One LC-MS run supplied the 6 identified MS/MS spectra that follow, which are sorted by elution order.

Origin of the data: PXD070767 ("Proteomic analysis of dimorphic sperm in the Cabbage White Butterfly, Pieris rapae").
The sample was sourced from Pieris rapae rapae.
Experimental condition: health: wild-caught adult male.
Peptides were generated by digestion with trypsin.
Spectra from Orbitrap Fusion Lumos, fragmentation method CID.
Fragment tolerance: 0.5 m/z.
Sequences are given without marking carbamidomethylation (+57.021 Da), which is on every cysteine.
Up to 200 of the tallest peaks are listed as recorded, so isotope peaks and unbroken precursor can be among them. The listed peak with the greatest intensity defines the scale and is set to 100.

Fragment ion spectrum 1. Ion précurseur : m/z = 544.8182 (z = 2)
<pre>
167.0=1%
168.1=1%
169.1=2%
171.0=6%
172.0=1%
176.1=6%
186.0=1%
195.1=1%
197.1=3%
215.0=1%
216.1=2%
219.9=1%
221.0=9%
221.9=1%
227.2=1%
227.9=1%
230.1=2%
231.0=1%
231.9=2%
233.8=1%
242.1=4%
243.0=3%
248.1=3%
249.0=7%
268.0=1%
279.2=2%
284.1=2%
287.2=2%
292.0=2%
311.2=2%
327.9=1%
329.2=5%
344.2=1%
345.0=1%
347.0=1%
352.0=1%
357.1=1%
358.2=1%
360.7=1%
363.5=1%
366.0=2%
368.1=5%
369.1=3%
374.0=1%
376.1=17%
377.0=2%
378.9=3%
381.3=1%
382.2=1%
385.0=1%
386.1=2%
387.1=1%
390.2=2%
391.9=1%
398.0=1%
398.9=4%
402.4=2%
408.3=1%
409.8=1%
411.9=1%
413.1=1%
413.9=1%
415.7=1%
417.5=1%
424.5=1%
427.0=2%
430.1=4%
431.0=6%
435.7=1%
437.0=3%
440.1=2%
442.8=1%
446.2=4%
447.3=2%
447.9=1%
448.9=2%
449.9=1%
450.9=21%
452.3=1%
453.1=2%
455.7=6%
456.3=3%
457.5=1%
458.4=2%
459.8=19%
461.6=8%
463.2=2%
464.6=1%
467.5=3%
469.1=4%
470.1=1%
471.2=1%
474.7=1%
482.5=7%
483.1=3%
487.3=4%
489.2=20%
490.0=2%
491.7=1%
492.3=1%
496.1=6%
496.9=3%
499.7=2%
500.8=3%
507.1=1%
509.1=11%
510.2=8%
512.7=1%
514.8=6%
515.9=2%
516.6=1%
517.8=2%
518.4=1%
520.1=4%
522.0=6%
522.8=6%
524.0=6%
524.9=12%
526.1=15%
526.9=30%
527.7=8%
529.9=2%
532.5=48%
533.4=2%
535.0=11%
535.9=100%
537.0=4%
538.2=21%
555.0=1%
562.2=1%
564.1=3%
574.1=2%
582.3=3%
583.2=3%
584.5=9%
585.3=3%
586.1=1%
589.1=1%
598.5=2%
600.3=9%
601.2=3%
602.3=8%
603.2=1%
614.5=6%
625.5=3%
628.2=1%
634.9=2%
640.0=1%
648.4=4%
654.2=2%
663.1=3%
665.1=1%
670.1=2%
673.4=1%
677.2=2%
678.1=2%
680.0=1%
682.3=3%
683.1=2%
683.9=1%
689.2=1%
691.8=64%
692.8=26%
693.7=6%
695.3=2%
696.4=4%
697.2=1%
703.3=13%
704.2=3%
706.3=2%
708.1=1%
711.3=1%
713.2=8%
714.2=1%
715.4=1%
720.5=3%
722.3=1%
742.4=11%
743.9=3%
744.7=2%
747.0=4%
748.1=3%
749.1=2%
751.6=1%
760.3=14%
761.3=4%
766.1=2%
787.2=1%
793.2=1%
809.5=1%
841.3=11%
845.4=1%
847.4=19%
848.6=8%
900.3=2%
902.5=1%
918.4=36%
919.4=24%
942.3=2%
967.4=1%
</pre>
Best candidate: AVASGTLIQTK (prob. 0.99)
Formula: C47H85N13O16
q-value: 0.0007
Identified fragments: 171.0 [b2], 230.1 [y2-H2O], 248.1 [y2], 329.2 [b4], 368.1 [b5-H2O], 376.1 [y3], 377.0 [y3 13C], 459.8 [y9^2+], 469.1 [b6-H2O], 470.1 [b6-H2O 13C], 489.2 [y4], 490.0 [y4 13C], 535.9 [precursor-H2O^2+], 582.3 [b7-H2O], 600.3 [b7], 601.2 [b7 13C], 602.3 [y5], 603.2 [y5 13C], 703.3 [y6], 704.2 [y6 13C], 713.2 [b8], 714.2 [b8 13C], 742.4 [y7-H2O], 760.3 [y7], 761.3 [y7 13C], 841.3 [b9], 847.4 [y8], 918.4 [y9], 919.4 [y9 13C]

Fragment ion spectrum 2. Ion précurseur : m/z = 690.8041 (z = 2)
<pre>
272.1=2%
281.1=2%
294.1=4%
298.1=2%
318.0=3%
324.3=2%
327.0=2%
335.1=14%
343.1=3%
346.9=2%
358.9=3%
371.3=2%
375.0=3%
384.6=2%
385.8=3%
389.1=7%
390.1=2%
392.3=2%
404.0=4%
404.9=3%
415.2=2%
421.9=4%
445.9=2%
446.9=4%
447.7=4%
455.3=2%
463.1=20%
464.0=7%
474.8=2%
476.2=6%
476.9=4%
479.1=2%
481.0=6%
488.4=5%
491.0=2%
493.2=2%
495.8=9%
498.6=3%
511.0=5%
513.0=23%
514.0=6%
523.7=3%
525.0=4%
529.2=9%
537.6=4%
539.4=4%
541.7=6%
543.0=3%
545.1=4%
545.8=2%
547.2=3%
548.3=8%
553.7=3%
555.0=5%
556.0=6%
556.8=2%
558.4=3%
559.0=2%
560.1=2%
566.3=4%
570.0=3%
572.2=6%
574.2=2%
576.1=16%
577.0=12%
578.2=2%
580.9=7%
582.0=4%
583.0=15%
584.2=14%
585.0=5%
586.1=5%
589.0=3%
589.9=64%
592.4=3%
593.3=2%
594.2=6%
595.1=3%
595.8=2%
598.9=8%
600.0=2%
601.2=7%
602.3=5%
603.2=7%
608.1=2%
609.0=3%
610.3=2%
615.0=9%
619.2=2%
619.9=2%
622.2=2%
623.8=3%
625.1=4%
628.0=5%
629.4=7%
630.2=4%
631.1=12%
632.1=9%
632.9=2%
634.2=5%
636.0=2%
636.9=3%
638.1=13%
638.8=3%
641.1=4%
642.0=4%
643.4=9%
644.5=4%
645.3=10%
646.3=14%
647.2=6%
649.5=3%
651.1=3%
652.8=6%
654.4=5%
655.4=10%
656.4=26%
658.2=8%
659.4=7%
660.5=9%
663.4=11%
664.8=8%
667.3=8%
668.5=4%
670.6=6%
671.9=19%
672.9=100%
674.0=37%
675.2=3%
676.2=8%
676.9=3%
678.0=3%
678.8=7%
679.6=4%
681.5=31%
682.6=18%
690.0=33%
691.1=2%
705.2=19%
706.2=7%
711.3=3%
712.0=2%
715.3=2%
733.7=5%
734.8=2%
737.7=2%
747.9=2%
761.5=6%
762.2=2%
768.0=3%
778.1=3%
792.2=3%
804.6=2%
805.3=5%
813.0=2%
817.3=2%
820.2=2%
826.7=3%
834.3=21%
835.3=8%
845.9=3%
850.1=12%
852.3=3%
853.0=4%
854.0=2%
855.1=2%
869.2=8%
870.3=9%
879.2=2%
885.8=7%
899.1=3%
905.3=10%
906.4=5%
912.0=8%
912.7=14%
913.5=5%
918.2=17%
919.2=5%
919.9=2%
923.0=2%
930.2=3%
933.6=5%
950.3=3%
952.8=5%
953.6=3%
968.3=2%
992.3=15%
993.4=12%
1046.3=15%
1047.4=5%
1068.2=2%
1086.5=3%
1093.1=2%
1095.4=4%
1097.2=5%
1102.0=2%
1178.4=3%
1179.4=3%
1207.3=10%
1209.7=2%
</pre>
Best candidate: MAWSAEELQCR (prob. 0.99)
Formula: C57H89N17O19S2
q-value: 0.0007
Identified fragments: 335.1 [y2], 389.1 [b3], 390.1 [b3 13C], 463.1 [y3], 464.0 [y3 13C], 529.2 [b5-H2O], 547.2 [b5], 576.1 [y4], 589.9 [y9^2+], 658.2 [b6-H2O], 676.2 [b6], 681.5 [precursor-H2O^2+], 705.2 [y5], 706.2 [y5 13C], 805.3 [b7], 834.3 [y6], 835.3 [y6 13C], 905.3 [y7], 906.4 [y7 13C], 918.2 [b8], 919.2 [b8 13C], 992.3 [y8], 993.4 [y8 13C], 1046.3 [b9], 1047.4 [b9 13C]

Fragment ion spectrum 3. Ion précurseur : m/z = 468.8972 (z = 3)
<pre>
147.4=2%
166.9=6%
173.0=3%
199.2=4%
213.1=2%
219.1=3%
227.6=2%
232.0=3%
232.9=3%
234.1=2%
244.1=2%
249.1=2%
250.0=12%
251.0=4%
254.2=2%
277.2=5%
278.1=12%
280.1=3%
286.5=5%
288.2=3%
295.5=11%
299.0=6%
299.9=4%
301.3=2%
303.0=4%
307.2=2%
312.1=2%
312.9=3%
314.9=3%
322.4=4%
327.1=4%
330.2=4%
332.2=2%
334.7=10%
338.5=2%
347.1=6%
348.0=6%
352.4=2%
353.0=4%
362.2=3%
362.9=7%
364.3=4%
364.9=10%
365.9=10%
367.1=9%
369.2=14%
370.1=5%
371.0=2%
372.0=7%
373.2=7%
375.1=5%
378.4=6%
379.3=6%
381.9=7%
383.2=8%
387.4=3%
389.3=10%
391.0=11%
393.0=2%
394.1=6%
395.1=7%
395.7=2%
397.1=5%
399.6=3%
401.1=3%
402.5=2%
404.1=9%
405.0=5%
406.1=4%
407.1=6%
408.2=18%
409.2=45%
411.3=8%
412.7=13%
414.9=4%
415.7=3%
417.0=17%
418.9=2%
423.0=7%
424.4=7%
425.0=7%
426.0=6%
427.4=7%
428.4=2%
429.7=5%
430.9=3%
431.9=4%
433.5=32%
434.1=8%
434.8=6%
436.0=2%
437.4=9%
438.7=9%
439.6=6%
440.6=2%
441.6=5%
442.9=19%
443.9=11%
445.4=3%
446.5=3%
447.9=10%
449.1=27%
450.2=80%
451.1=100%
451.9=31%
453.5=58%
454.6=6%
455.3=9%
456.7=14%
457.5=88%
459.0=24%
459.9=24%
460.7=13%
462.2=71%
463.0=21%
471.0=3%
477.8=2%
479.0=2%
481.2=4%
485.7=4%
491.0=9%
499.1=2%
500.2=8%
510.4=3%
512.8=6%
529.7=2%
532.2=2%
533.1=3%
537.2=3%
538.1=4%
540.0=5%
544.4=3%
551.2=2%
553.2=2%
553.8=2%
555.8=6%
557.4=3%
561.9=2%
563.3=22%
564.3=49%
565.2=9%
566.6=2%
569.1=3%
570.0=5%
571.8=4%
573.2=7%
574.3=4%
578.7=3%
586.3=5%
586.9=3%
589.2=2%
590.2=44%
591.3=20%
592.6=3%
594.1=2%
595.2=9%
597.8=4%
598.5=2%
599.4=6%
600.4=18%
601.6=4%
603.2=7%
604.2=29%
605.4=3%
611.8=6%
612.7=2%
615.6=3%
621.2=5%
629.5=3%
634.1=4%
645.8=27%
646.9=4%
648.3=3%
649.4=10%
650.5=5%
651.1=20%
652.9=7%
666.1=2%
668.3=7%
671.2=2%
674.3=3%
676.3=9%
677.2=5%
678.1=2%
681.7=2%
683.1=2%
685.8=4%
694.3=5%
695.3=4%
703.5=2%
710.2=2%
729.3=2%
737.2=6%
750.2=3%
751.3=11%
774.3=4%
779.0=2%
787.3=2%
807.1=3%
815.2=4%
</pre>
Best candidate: NYKFDFQDSIK (prob. 0.99)
Formula: C65H93N15O20
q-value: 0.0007
Identified fragments: 278.1 [b2], 334.7 [b5^2+], 369.2 [y6^2+], 389.3 [b3-NH3], 408.2 [b6^2+], 462.2 [y4], 564.3 [y9^2+], 590.2 [y5], 591.3 [y5 13C], 645.8 [y10^2+], 668.3 [b5]

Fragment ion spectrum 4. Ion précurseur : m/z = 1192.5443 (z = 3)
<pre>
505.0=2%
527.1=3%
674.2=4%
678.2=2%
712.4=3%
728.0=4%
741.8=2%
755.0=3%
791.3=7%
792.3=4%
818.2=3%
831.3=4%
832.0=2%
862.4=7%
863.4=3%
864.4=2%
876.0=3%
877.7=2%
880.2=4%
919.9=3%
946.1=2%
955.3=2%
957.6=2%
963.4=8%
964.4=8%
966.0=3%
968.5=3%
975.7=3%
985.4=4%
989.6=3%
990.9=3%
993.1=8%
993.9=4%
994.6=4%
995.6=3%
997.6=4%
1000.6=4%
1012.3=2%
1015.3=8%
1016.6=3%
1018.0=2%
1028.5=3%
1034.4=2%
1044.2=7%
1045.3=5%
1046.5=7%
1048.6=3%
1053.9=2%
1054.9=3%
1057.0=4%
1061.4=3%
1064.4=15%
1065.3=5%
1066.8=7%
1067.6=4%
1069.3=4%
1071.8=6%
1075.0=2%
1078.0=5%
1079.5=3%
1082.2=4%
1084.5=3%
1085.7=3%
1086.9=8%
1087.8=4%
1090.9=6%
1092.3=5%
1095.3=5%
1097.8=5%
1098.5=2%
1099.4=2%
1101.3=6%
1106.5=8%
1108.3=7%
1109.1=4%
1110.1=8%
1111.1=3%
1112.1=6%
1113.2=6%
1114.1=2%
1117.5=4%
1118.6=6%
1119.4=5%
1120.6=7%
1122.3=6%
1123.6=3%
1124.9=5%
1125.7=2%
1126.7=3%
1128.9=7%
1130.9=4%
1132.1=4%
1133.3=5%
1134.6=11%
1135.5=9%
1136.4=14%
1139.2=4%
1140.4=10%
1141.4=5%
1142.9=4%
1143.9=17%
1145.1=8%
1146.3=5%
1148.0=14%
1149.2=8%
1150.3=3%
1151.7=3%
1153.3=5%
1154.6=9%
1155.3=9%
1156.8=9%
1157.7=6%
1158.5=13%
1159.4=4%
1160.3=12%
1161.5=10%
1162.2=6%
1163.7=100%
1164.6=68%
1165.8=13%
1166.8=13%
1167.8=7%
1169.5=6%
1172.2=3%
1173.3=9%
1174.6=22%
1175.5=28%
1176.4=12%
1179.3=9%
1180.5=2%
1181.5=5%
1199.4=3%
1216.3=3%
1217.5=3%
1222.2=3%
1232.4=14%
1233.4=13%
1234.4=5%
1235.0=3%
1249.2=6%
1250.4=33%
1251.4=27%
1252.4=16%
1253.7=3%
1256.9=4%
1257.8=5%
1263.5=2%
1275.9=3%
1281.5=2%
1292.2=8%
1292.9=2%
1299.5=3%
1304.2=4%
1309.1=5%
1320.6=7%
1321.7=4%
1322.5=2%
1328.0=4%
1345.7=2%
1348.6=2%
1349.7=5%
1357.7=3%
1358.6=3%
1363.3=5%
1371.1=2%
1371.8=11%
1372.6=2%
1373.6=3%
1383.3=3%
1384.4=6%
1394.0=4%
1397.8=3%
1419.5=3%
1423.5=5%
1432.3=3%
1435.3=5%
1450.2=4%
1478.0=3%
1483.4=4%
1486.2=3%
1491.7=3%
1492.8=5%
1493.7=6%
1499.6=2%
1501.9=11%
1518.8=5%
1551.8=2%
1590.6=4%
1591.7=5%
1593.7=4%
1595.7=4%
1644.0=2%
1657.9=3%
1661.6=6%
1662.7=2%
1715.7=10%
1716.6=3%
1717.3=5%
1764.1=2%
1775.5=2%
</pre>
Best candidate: ILSCTPYSADAAPGWAFDGSSTGQATTANSDTNLK (prob. 0.90)
Formula: C152H231N41O57S
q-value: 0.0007
Identified fragments: 791.3 [y7], 792.3 [y7 13C], 862.4 [y8], 863.4 [y8 13C], 963.4 [y9], 1064.4 [y10], 1065.3 [y10 13C], 1148.0 [b23-H2O^2+], 1154.6 [y23-H2O^2+], 1156.8 [b23^2+], 1163.7 [y23^2+], 1179.3 [b11], 1180.5 [b11 13C], 1232.4 [b12-H2O], 1250.4 [b12], 1251.4 [b12 13C], 1292.2 [y26^2+], 1320.6 [y13], 1321.7 [y13 13C], 1595.7 [y16], 1715.7 [b34^2+]

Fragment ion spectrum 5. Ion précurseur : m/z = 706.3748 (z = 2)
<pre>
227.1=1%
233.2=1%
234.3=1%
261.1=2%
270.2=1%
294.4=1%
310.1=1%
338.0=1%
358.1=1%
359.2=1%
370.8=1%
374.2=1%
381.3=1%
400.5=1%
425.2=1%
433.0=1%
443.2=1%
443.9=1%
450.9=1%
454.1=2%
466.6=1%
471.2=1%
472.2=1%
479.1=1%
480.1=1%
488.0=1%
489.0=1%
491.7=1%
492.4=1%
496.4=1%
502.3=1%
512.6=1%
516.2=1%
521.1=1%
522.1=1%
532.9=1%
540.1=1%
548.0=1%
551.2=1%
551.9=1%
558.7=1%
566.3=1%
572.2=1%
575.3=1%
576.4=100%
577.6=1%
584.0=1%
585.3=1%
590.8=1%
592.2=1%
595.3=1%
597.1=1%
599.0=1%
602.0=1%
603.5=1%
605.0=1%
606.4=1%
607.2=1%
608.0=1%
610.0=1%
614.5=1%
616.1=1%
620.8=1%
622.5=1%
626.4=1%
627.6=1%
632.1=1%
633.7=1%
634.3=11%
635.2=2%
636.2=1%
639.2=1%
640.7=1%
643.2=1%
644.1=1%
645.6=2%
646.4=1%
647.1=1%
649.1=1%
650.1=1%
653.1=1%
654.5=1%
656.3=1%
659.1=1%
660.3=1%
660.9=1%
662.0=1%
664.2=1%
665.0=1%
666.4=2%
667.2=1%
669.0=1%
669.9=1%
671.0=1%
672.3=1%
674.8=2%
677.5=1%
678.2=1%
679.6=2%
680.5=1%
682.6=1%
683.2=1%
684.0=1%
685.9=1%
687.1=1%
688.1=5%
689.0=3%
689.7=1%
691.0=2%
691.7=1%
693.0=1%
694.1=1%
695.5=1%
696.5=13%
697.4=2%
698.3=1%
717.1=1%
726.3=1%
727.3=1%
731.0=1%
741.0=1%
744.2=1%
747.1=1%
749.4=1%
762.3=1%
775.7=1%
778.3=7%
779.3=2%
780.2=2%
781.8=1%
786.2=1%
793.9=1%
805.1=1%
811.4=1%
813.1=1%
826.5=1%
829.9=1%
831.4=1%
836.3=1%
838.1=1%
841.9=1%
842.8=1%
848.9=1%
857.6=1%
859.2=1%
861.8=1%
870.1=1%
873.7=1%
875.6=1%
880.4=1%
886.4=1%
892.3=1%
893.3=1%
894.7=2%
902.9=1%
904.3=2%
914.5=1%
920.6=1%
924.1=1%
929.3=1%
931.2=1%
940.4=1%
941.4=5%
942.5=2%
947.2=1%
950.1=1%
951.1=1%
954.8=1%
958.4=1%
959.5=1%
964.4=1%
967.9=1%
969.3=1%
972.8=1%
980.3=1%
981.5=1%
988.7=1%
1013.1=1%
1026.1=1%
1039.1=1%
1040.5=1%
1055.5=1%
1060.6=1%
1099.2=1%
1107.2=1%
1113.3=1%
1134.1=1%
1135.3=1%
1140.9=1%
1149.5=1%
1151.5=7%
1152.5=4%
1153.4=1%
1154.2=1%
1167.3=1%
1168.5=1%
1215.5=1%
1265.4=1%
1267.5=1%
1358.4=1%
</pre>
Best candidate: FLPIYPNIFCK (prob. 0.90)
Formula: C70H102N14O15S
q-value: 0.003
Identified fragments: 454.1 [y3], 576.4 [y9^2+], 634.3 [b5], 635.2 [b5 13C], 778.3 [y6], 779.3 [y6 13C], 1151.5 [y9], 1152.5 [y9 13C]

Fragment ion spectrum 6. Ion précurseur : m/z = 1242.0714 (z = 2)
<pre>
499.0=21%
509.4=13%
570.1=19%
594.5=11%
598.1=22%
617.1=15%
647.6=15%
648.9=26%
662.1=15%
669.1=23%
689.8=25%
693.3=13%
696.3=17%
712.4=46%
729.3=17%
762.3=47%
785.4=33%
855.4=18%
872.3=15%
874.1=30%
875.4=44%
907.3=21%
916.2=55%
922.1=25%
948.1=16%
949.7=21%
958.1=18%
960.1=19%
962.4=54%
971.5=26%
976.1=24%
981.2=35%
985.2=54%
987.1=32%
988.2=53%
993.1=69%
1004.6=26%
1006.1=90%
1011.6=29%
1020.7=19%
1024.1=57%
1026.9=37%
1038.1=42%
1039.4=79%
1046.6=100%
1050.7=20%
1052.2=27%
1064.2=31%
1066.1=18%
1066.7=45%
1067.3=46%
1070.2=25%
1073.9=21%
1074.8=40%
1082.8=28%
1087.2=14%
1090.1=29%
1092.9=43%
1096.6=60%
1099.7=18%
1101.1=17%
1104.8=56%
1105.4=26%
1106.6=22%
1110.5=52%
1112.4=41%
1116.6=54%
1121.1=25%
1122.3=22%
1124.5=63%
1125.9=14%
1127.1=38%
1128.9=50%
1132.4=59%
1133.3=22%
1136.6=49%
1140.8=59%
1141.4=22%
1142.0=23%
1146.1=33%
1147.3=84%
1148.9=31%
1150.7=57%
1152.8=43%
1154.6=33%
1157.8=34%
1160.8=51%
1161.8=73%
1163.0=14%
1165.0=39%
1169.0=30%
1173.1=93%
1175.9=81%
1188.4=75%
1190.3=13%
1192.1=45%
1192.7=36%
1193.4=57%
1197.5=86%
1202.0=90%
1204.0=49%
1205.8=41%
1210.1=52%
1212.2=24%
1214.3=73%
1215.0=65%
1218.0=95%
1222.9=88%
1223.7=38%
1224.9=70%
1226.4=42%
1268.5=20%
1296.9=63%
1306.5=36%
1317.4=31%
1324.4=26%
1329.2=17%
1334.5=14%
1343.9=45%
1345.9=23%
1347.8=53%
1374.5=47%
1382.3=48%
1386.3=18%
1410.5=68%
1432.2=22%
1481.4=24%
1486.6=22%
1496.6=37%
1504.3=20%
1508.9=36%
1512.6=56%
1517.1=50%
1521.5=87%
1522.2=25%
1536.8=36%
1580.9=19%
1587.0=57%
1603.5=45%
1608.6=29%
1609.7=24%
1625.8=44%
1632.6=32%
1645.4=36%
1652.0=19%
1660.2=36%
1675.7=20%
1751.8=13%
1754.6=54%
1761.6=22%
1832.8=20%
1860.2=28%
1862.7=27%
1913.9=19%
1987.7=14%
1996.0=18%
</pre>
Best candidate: NCQGGIVEEYEEISLDICLNK (prob. 0.90)
Formula: C104H167N27O39S2
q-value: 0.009
Identified fragments: 729.3 [b7], 762.3 [y6], 875.4 [y7], 962.4 [y8], 1496.6 [y12], 1521.5 [b13], 1608.6 [b14], 1609.7 [b14 13C], 1625.8 [y13], 1754.6 [y14]